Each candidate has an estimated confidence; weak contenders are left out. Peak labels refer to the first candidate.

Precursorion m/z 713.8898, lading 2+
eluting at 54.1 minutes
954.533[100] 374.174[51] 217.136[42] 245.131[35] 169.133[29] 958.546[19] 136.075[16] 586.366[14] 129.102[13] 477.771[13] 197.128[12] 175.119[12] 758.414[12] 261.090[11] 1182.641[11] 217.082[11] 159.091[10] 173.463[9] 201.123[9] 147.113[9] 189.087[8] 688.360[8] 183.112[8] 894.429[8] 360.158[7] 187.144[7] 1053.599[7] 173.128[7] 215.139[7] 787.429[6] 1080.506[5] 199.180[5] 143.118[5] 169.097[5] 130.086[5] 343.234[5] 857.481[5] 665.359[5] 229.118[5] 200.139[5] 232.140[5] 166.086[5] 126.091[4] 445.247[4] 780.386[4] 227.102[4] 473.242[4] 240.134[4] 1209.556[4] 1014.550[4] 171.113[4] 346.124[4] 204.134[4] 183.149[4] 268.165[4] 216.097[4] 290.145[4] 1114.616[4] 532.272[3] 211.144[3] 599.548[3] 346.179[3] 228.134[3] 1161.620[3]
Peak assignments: {"143.118": "IG-CO internal", "169.133": "VP-CO internal", "171.113": "IG internal", "175.119": "y1", "197.128": "VP internal", "201.123": "EV-CO internal", "217.136": "a2", "229.118": "EV internal", "232.140": "y2", "245.131": "b2", "261.090": "ME internal", "346.179": "a3", "360.158": "MEV internal", "374.174": "b3", "445.247": "a4", "473.242": "b4", "477.771": "y9^2+", "586.366": "y5", "758.414": "y7", "857.481": "y8", "954.533": "y9", "1053.599": "y10", "1182.641": "y11"}
Ranking:
1. IMEVPVGDQLIGR	99%
Mods: none | Elemental formula: C62H107N17O19S | Error: +0.0 ppm | Intensity explained: 61% | Cleavages seen: 8 of 12 | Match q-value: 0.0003 | Measured neutral mass: 1425.765 Da | Order taken from the database: I1-M2, G7-D8, Q9-I11

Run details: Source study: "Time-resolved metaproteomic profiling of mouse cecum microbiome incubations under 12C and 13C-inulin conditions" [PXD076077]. Enzymatic digestion was performed using trypsin. Which instrument and fragmentation? Orbitrap Fusion and HCD.